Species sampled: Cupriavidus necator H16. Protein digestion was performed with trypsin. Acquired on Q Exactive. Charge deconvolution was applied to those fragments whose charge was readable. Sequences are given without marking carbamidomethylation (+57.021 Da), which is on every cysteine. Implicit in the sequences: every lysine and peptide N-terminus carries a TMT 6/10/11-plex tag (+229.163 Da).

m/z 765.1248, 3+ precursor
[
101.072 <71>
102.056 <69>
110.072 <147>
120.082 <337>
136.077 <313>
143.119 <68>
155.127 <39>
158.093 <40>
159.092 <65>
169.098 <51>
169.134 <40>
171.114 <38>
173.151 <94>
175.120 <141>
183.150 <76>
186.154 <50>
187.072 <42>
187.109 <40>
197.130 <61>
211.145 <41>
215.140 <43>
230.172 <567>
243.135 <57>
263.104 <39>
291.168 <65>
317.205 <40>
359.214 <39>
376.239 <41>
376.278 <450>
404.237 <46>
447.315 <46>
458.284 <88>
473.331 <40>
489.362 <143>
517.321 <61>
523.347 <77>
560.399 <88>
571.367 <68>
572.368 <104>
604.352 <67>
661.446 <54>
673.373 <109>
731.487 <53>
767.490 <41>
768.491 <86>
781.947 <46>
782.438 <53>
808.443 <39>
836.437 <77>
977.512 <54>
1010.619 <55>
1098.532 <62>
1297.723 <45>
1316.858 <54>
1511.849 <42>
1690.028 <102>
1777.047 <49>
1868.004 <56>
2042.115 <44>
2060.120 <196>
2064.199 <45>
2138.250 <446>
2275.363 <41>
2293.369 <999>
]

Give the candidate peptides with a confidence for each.
SSLSPFELKDELIK [99%]

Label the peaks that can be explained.
- 102.056: immonium E
- 120.082: immonium F
- 230.172: whole tag
- 317.205: b1
- 376.239: a2
- 376.278: y1
- 404.237: b2
- 489.362: y2
- 517.321: b3
- 604.352: b4
- 731.487: y4
- 781.947: b10^2
- 977.512: b7
- 1316.858: y7
- 1690.028: y10
- 1777.047: y11
- 2293.369: prec

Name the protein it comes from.
Aminotransferase (asdA, Q0K7D7), residues 10 to 23.

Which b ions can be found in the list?
b1, b2, b3, b4, b7 and b10.

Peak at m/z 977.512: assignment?
mz=977.512; ion=b7; description=the first 7 residues (SSLSPFE), charge 1+

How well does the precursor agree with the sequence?
Against the calculated m/z of 765.1256, the error is -1.0 ppm.